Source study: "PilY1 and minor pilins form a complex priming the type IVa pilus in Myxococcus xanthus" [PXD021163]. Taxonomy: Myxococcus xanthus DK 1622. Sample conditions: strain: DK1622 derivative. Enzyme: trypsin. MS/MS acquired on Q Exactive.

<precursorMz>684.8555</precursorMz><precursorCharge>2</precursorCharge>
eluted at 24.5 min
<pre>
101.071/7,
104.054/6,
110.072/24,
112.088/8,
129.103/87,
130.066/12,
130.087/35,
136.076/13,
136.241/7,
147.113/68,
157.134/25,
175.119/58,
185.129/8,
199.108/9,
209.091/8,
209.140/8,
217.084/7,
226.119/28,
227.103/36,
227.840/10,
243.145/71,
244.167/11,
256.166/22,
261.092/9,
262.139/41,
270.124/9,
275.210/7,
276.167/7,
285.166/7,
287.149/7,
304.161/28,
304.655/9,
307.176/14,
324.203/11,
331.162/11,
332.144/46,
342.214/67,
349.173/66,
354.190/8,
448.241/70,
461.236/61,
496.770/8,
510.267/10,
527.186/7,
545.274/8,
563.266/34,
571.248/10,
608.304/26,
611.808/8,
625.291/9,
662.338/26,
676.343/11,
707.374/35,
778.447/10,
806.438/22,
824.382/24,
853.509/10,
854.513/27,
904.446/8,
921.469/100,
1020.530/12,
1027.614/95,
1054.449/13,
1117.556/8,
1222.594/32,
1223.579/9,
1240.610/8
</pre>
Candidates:
1. RQWHVVDVSDK, probability 99%
Modified residues: none | Formula: C60H93N19O18 | Precursor mass error: +1.4 ppm | Intensity explained: 53% | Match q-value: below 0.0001 | Source protein: Large ribosomal subunit protein uL13 (rplM, Q1DAU5) | Residues: 18-28 | Species: Myxococcus xanthus | Measured neutral mass: 1367.696 Da
Labelled peaks: 101.071: immonium Q, 110.072: immonium H, 112.088: immonium R-NH3, 129.103: y1-H2O, 130.087: y1-NH3, 147.113: y1, 262.139: y2, 285.166: b2, 331.162: y3-H2O, 332.144: y3-NH3, 349.173: y3, 354.190: b5++, 448.241: y4, 461.236: b7++, 563.266: y5, 608.304: b4, 662.338: y6, 676.343: p-NH3++, 707.374: b5, 778.447: a6, 806.438: b6, 904.446: b7-NH3, 921.469: b7, 1020.530: b8, 1222.594: b10